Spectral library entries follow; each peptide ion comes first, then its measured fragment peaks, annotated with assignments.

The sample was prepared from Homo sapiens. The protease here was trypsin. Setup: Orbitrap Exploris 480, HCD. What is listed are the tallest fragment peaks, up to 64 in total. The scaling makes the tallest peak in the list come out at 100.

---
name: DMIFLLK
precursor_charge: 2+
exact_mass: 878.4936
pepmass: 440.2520
mz_values: [219.079, 633.430, 171.076, 520.347, 261.160, 247.073, 260.196, 374.241, 147.111, 373.280, 233.164, 129.103, 130.086, 120.080, 185.164, 668.370, 227.679, 633.550, 217.138, 317.219, 360.158, 153.064, 229.064, 459.327, 214.275, 875.344]
intensity_values: [100, 84, 68, 65, 40, 33, 32, 30, 23, 18, 12, 10, 9, 8, 7, 7, 7, 6, 6, 6, 6, 6, 5, 5, 5, 5]
annotation: ["a(2)", "y(5)", null, "y(4)", "int(IF)", "b(2)", "y(2)", "int(IFL)", "y(1)", "y(3)", "int(IF-CO)", "y(1)-H2O", "y(1)-NH3", "imm(F)", null, null, null, null, null, "y(5)²⁺", "b(3)", null, "b(2)-H2O", null, null, null]
Certainty: very high

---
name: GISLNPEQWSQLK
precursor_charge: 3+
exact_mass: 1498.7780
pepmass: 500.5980
mz_values: [143.118, 661.365, 1015.520, 173.128, 508.263, 789.425, 787.450, 475.285, 186.123, 159.091, 434.777, 564.255, 545.328, 201.123, 227.678, 677.335, 214.118, 171.112, 485.269, 199.107, 270.122, 1015.769, 636.299, 260.195, 315.166]
intensity_values: [100, 47, 44, 40, 37, 33, 32, 31, 30, 30, 29, 27, 25, 25, 22, 19, 16, 16, 15, 15, 13, 12, 12, 12, 12]
annotation: ["a(2)", "y(5)", "y(8)", "int(IS-CO)", "y(8)²⁺", "y(6)", null, "y(4)", null, "imm(W)", null, null, null, "int(IS)", null, null, null, "b(2)", "b(5)", null, null, null, null, "y(2)", "int(SLN)"]
Certainty: very high

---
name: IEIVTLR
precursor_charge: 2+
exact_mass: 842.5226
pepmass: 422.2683
mz_values: [601.401, 730.444, 215.139, 243.133, 488.318, 389.250, 545.337, 175.118, 658.429, 120.080, 197.128, 489.331, 296.158, 414.214, 110.071, 712.433, 186.087, 237.126, 604.292, 185.164, 169.061, 473.250, 372.223, 659.421, 129.066, 601.526, 288.205, 374.182, 213.159, 368.176, 356.219, 166.087, 196.144, 270.145, 454.244, 601.272, 209.103, 440.230, 158.092, 147.113, 331.673, 159.092, 474.329, 271.178, 278.644, 773.383, 449.720, 170.975, 284.550, 173.128, 181.021, 217.958, 557.369, 527.345]
intensity_values: [100, 49, 42, 41, 34, 18, 9, 8, 8, 8, 7, 6, 6, 5, 5, 5, 5, 4, 4, 4, 3, 3, 3, 3, 3, 3, 3, 3, 2, 2, 2, 2, 2, 2, 2, 2, 2, 2, 2, 2, 2, 2, 2, 2, 2, 2, 1, 1, 1, 1, 1, 1, 1, 1]
annotation: ["y(5)", "y(6)", "a(2)", "b(2)", "y(4)", "y(3)", null, "y(1)", null, null, null, null, null, null, null, "y(6)-H2O", null, null, null, "int(IV-CO)", null, null, "y(3)-NH3", null, null, null, "y(2)", null, "int(IV)", null, "b(3)", null, null, null, null, null, null, null, "y(1)-NH3", null, null, null, null, "y(2)-NH3", null, null, null, null, null, null, null, null, null, null]
Certainty: very high

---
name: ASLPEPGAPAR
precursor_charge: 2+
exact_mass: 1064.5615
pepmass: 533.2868
mz_values: [568.319, 794.413, 227.102, 397.709, 284.663, 199.107, 658.272, 254.150, 136.075, 697.368, 772.297, 471.269, 454.253, 675.243, 386.649, 826.362, 343.208, 110.071, 798.372, 129.102, 120.081, 794.228, 225.098, 388.706, 864.409, 175.119, 661.843, 159.076, 784.461, 156.076, 745.388, 743.443, 173.129, 659.299, 340.183, 452.213, 526.934, 679.345, 842.512, 796.429, 640.276, 698.356, 197.129, 307.143, 130.086, 717.333, 227.686, 376.171, 321.361, 452.726, 600.278]
intensity_values: [100, 71, 32, 27, 27, 16, 12, 12, 11, 9, 8, 6, 6, 6, 5, 5, 5, 5, 5, 4, 4, 4, 4, 4, 4, 4, 3, 3, 3, 3, 3, 3, 3, 2, 2, 2, 2, 2, 2, 2, 2, 2, 2, 2, 2, 2, 2, 2, 2, 2, 2]
annotation: ["y(6)", "y(8)", "int(PE)", "y(8)²⁺", "y(6)²⁺", "int(PE-CO)", null, "b(3)-H2O", null, "y(7)", null, "y(5)", "y(9)²⁺", null, null, null, "y(3)", null, null, null, null, null, null, "y(8)-H2O²⁺", null, "y(1)", null, "b(2)", null, null, null, null, null, null, "y(7)-H2O²⁺", "int(PEPGA)", null, "y(7)-H2O", null, null, null, null, null, null, null, null, null, null, null, null, null]
Certainty: very high

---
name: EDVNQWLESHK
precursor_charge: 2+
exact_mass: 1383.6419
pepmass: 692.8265
mz_values: [799.407, 1041.511, 245.076, 684.315, 613.329, 683.816, 500.246, 120.081, 927.466, 147.113, 570.791, 371.203, 913.420, 521.256, 227.066, 675.313, 129.102, 1140.562, 243.107, 757.399, 871.487, 344.143, 136.075, 758.393, 528.285, 284.171, 298.141, 482.234, 910.449, 582.306, 503.739, 568.238, 130.086, 911.441, 683.351, 1109.515, 586.241, 227.682, 653.317, 214.119, 173.091, 457.204, 422.168, 772.333, 159.076, 110.070, 535.654, 455.726, 393.235, 553.766, 207.113, 175.120, 128.130, 187.144, 317.301]
intensity_values: [100, 81, 78, 60, 60, 51, 46, 38, 35, 32, 29, 28, 27, 27, 26, 25, 23, 22, 22, 21, 20, 20, 20, 19, 19, 19, 19, 19, 18, 17, 17, 17, 16, 16, 16, 15, 14, 13, 12, 12, 12, 12, 12, 12, 11, 11, 11, 11, 10, 10, 10, 10, 9, 9, 8]
annotation: ["y(6)", "y(8)", "b(2)", "precursor-NH3²⁺", "y(5)", "precursor-H2O²⁺", "y(4)", null, "y(7)", "y(1)", "y(9)²⁺", "y(3)", null, "y(8)²⁺", "b(2)-H2O", null, "y(1)-H2O", "y(9)", "int(NQ)", null, null, "b(3)", null, null, null, "y(2)", null, "y(4)-H2O", "y(7)-NH3", null, null, "b(5)-H2O", "y(1)-NH3", null, null, null, "b(5)", null, null, "int(VN)", null, "int(DVNQ)", null, "b(6)", null, "imm(H)", null, "y(7)-NH3²⁺", null, null, null, null, null, null, null]
Certainty: very high

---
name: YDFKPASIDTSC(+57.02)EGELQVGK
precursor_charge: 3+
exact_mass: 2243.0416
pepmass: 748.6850
mz_values: [577.278, 730.409, 859.454, 204.133, 129.102, 603.216, 303.200, 218.150, 1019.483, 136.075, 809.372, 347.189, 1037.481, 1012.462, 1020.467, 532.183, 120.080, 1106.486, 519.244, 506.737, 922.456, 279.096, 244.164, 1207.565, 1021.448, 731.425, 431.260, 227.677, 604.286, 147.112, 544.344, 759.399, 329.177, 554.253, 514.167, 569.760, 414.233, 800.381, 588.344, 570.270, 133.042, 276.168, 791.366, 1225.566, 510.243, 961.413, 731.292, 173.126, 360.138, 825.387, 201.122, 204.112, 673.382, 1514.673, 739.819, 560.761, 426.163, 484.234, 557.253, 110.071, 1189.536, 403.142, 732.372, 476.231]
intensity_values: [100, 70, 58, 55, 48, 43, 43, 43, 41, 34, 32, 31, 31, 29, 27, 27, 25, 23, 21, 20, 20, 18, 17, 17, 17, 16, 16, 16, 16, 16, 16, 16, 16, 15, 15, 14, 14, 13, 13, 13, 13, 13, 13, 13, 13, 13, 13, 13, 12, 12, 11, 11, 11, 11, 11, 11, 10, 10, 10, 10, 10, 10, 10, 10]
annotation: [null, "y(7)", "y(8)", "y(2)", "y(1)-H2O", null, "y(3)", null, "y(9)", "imm(Y)", "b(7)", null, "b(9)", "b(18)-NH3²⁺", "b(9)-NH3", null, "imm(F)", "y(10)", "b(9)²⁺", null, "b(8)", "b(2)", null, "y(11)", null, null, "y(4)", null, "y(11)²⁺", "y(1)", "y(5)", null, null, "b(4)", null, "b(10)²⁺", "y(4)-NH3", null, null, null, "imm(C(cam))", "int(FK)", "b(7)-H2O", "b(11)", "y(9)²⁺", null, null, "int(SI-CO)", null, null, "int(SI)", null, "y(6)", "b(13)", null, "b(10)-H2O²⁺", "b(3)", "int(PASID)", null, null, "y(11)-H2O", null, null, null]
Certainty: very high